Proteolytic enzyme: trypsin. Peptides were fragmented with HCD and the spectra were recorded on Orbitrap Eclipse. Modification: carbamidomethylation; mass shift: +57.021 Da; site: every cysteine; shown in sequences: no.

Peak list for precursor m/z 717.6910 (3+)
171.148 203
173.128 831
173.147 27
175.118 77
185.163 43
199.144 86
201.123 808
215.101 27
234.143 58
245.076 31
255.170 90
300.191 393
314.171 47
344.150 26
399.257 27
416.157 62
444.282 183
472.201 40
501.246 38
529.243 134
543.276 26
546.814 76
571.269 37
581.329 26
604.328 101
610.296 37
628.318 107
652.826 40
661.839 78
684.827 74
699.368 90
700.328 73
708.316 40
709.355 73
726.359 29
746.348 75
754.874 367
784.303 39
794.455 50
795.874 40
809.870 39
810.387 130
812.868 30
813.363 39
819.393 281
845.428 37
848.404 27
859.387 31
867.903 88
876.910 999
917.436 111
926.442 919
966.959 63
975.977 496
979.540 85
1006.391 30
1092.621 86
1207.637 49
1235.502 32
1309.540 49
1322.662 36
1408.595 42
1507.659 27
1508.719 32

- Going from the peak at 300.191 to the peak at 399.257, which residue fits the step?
  Gap 99.066: valine (V), residue mass 99.068.

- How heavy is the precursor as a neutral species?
  2150.051 Da = 3 × (m/z − 1.00728).

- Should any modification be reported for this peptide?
  The answer is no.

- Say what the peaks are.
  - y2 +SK, 234.143
- y4 +PL, 444.282
- y5 +H, 581.329
- y7 +GR, 794.455
- y9 +GQ, 979.540
- y10 +L, 1092.621
- y10++, 546.814
- y11 +D, 1207.637
- y11++, 604.328
- y12 +D, 1322.662
- y12++, 661.839
- y13++ +E, 726.359
- y14 +G, 1508.719
- y14++, 754.874
- y15++ +E, 819.393
- y16++ +D, 876.910
- y17++ +V, 926.442
- y18++ +V, 975.977
- b2 +SL, 201.123
- b3 +V, 300.191
- b4 +V, 399.257
- y12-H2O++, 652.826
- y14-NH3++, 746.348
- y15-H2O++, 810.387
- y16-H2O++, 867.903
- y17-H2O++, 917.436
- y18-H2O++, 966.959
- a2, 173.128
- internal VV-CO, 171.148
- internal VV, 199.144
- internal VD, 215.101
- internal DE, 245.076
- internal VVD, 314.171

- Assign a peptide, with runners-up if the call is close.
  {"SLVVDEGEDDLGQGRHPLSK": "near certain, 99%"}

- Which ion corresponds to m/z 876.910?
  Identity of m/z 876.910: y16++ - the last 16 residues (DEGEDDLGQGRHPLSK), charge 2+.

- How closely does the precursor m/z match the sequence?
  The computed m/z is 717.6941; the error is therefore -4.3 ppm.

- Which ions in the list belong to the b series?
  b2, b3 and b4.

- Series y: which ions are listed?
  y2, y4, y5, y7, y9, y10, y11, y12, y13, y14, y15, y16, y17 and y18.